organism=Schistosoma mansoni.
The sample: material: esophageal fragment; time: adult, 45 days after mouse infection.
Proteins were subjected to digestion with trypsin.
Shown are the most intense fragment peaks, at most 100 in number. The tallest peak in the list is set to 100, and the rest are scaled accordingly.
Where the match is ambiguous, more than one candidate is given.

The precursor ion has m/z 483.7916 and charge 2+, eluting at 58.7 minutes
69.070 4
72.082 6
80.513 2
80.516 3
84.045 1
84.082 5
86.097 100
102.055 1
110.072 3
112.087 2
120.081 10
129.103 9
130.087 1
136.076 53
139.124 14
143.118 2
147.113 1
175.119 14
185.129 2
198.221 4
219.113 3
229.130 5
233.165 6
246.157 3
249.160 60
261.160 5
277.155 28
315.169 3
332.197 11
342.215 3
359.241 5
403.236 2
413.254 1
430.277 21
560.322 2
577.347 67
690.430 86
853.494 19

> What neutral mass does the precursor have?
The m/z less the proton mass (1.00728), all multiplied by 2, is 965.569 Da.

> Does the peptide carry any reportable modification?
Nope.

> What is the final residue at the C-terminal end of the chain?
Arginine (R).

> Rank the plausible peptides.
1. IYIFAIAR - 0.99

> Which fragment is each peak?
imm. L/I 86.097, imm. R-17 112.087, imm. F 120.081, imm. Y 136.076, y1 175.119, internal AI 185.129, internal FA 219.113, y2-17 229.130, internal IF-28 233.165, y2 246.157, a2 249.160, internal IF 261.160, b2 277.155, internal IFA 332.197, y3-17 342.215, y3 359.241, internal FAIA 403.236, y4-17 413.254, y4 430.277, y5-17 560.322, y5 577.347, y6 690.430, y7 853.494

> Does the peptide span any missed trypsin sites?
Missed cleavages: none.

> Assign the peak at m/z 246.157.
That peak, m/z 246.157, is y2: the last 2 residues (AR), charge 1+.